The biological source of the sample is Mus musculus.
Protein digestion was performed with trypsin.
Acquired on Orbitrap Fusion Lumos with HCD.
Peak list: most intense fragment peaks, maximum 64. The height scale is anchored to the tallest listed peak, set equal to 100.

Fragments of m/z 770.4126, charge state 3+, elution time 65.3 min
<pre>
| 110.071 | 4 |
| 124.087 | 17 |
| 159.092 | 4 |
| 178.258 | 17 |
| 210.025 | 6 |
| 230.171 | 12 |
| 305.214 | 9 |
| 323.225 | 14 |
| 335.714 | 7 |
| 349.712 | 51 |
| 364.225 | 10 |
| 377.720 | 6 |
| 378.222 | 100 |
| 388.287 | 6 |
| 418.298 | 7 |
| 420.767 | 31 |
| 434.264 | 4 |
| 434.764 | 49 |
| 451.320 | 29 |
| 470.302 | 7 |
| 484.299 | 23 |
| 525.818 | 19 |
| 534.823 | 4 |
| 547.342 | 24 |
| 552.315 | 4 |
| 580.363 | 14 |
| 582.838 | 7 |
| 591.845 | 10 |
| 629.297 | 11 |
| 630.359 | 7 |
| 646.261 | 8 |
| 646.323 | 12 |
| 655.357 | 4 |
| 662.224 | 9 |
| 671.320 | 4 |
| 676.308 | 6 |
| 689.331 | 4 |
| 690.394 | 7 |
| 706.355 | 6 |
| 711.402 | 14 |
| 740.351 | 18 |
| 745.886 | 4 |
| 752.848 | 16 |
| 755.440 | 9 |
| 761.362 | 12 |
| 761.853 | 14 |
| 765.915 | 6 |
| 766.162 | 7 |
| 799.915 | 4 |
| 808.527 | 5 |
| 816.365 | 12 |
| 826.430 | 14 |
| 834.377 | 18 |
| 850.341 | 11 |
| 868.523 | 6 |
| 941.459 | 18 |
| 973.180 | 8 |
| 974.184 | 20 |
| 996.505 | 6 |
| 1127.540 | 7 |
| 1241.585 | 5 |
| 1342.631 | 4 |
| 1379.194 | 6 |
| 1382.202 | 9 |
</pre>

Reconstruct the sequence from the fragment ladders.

With m/z 770.4126 and charge 3+, the precursor has a neutral mass of 2308.216 Da.

Reading the y ions from the C-terminus, with water plus a proton (19.018) as the start:
y1 451.320: +432.302 = K(+304.21)
y2 580.363: +129.043 = E
y3 711.402: +131.039 = M
y4 826.430: +115.028 = D
y5 941.459: +115.029 = D
y6 1127.540: +186.081 = W
y7 1241.585: +114.045 = N
y8 1342.631: +101.046 = T
From the last y ion to the whole peptide (MH+): 966.59 = a gap that this step does not resolve

The b series is read from the N-terminus and starts from a proton (1.007):
b1 418.298: +417.291 = L/I with the terminal +304.21
b2 547.342: +129.044 = E

Given the precursor mass, the b ion at 547.342 and the y ion at 1342.631 break bonds that are 420.26 apart: a gap that this step does not resolve

What the steps support is [TMTpro]-LE{420.26}TNWDDMEK[TMTpro]; they leave the rest open. Any L could be I.

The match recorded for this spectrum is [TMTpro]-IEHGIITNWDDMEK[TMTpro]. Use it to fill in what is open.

420.26 = HGII (calculated 420.249)
Peptide mass: 2308.202 Da (calculated).

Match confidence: firm, 99%
Peak assignments:
- y1, 451.320
- b2, 547.342
- b6++, 484.299
- b7-H2O++, 525.818
- y5, 941.459
- y4, 826.430
- y2, 580.363
- y3, 711.402
- b8++, 591.845
- cleaved tag, 305.214
- b1, 418.298
- b8-H2O++, 582.838
- y6, 1127.540
- y7, 1241.585
- b11++, 799.915
- y8, 1342.631
- immonium W, 159.092
- b7++, 534.823
- immonium H, 110.071